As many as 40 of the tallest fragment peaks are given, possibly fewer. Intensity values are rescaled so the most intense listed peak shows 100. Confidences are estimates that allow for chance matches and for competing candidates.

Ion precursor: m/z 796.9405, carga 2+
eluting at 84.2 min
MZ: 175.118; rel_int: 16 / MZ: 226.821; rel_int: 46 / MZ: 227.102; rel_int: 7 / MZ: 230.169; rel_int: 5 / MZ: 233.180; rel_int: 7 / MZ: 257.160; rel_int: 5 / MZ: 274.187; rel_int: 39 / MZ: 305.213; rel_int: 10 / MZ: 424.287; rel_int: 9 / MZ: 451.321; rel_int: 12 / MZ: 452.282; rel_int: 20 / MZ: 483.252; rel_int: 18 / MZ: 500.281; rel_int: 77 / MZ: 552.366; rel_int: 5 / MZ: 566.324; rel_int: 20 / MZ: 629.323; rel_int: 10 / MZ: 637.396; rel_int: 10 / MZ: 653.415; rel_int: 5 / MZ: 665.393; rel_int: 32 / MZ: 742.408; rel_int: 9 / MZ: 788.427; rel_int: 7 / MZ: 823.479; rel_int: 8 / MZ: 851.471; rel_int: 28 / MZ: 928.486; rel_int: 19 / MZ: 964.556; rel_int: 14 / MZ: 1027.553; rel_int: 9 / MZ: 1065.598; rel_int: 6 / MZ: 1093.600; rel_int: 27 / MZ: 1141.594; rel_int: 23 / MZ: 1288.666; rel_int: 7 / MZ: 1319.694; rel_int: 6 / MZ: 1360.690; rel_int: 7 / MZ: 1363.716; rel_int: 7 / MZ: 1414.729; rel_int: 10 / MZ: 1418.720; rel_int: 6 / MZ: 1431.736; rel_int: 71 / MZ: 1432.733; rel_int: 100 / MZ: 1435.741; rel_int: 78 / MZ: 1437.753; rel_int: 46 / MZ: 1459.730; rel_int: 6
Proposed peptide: [TMTpro]-FNVWLEPEVR (99%)
PTMs: a TMTpro tag on the N-terminus | Calculated mass: 1591.8683 Da | Mass error: -1.2 ppm | Backbone bonds with an ion: 8 of 9 | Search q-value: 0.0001 | Neutral mass: 1591.866 Da | Stretches of unproven order: P7-E8
Explained peaks: 175.118 y1+, 227.102 EP internal, 257.160 y2-NH3+, 274.187 y2+, 305.213 whole tag, 424.287 a1+, 452.282 b1+, 483.252 y4-NH3+, 500.281 y4+, 566.324 b2+, 629.323 y5+, 637.396 a3+, 665.393 b3+, 742.408 y6+, 788.427 prec-NH3++, 823.479 a4+, 851.471 b4+, 928.486 y7+, 964.556 b5+, 1027.553 y8+, 1065.598 a6+, 1093.600 b6+, 1141.594 y9+, 1319.694 b8+

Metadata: Proteins were proteolysed with trypsin. For these measurements the instrument was Orbitrap Fusion Lumos.